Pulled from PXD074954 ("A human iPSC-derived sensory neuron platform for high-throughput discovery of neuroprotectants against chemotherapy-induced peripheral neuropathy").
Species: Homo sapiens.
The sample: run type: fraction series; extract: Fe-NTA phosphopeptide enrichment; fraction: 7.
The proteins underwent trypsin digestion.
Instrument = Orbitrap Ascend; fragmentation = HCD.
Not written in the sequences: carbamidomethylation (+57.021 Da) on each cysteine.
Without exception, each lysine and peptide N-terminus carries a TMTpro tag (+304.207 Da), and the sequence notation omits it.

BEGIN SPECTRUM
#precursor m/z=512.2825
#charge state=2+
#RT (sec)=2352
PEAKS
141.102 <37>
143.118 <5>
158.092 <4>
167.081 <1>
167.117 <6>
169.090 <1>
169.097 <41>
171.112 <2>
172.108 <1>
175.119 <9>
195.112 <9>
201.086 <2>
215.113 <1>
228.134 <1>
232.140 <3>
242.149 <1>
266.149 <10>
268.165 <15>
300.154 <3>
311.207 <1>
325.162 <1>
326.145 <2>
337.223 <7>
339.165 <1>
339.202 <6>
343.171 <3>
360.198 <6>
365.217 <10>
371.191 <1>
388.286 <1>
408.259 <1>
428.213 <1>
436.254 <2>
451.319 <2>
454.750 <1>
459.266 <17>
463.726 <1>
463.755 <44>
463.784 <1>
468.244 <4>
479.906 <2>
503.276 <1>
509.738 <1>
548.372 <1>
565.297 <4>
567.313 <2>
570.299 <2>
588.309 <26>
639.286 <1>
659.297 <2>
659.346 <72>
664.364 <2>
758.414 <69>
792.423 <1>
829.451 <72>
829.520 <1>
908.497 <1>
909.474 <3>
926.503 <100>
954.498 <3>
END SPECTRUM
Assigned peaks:
* 175.119 = y1
* 232.140 = y2
* 459.266 = y5
* 588.309 = y6
* 436.254 = b1
* 565.297 = b2
* 792.423 = b5
* 158.092 = y1-NH3
* 215.113 = y2-NH3
* 570.299 = y6-H2O
* 408.259 = a1
* 503.276 = parent-H2O++
First choice: MEGGLGR
ID confidence: 90%
PTMs: only the fixed ones
Molecular formula: C36[13C]7H75N11[15N]2O13S
Theoretical neutral mass: 1022.5504 Da
Precursor mass error: +0.1 ppm
Cleavages seen: 4 of 6
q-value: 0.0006
Species: Homo sapiens
Observed mass: 1022.550 Da
Order not fixed by the main ion series: G3-L5